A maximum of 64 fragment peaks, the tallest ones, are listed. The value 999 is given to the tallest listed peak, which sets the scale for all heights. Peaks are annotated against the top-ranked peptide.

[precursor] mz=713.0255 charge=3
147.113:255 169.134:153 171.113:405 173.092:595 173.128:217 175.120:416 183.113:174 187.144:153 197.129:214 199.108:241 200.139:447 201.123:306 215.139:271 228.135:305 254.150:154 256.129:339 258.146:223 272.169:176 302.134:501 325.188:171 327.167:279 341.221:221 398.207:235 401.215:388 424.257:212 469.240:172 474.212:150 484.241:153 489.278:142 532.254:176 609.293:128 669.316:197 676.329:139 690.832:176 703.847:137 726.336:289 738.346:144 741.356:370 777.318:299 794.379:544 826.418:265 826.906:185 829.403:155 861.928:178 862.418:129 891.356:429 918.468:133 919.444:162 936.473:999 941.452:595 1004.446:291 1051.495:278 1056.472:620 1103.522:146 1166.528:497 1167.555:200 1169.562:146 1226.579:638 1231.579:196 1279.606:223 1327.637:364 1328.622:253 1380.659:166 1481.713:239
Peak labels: 175.120 (y1 +R); 401.215 (y3 +PE); 532.254 (y4 +M); 669.316 (y5 +H); 726.336 (y6 +G); 936.473 (y8 +PL); 1051.495 (y9 +D); 1166.528 (y10 +D); 1279.606 (y11 +L); 1380.659 (y12 +T); 690.832 (y12²⁺); 1481.713 (y13 +T); 741.356 (y13²⁺); 826.418 (y15²⁺ +GI); 861.928 (y16²⁺ +A); 918.468 (y17²⁺ +L); 173.092 (b2 +TA); 302.134 (b3 +E); 919.444 (y8-NH3)
Match: TAELAGITTLDDPLGHMPER [confident]
Share of listed intensity explained: 35%
Bonds covered: 15 of 19
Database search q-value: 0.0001
Species: Homo sapiens
Precursor neutral mass: 2136.055 Da

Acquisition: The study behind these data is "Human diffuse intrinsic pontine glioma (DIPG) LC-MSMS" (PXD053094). Material from Homo sapiens was analysed. Sample details: material: anti-Flag immunoprecipitate from whole-cell lysate; extract: Flag affinity pull-down, SDS-PAGE gel bands. The peptides result from digestion with trypsin. The instrument was Q Exactive HF, and the fragmentation method was HCD.